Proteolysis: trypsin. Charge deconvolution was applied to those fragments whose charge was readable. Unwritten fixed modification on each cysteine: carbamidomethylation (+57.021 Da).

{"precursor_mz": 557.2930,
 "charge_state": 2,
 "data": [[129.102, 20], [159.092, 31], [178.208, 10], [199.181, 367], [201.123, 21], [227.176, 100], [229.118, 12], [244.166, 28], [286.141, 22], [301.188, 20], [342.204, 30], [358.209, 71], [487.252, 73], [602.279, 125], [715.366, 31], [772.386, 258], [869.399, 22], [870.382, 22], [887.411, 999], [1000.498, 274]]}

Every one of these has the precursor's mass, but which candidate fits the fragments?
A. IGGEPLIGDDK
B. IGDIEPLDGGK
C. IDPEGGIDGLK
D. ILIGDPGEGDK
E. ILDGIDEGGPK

Answer: E (ILDGIDEGGPK). Matching the b and y ions to the spectrum gives 1 for A, 3 for B, 2 for C, 4 for D and 11 for E.

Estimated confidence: 0.99
Explained peaks:
y1-H2O: 129.10
a2: 199.18
int LD-CO: 201.12
b2: 227.18
int LD: 229.12
y2: 244.17
int LDG: 286.14
y3: 301.19
b3: 342.20
y4: 358.21
y5: 487.25
y6: 602.28
y7: 715.37
y8: 772.39
y9-H2O: 869.40
y9-NH3: 870.38
y9: 887.41
y10: 1000.50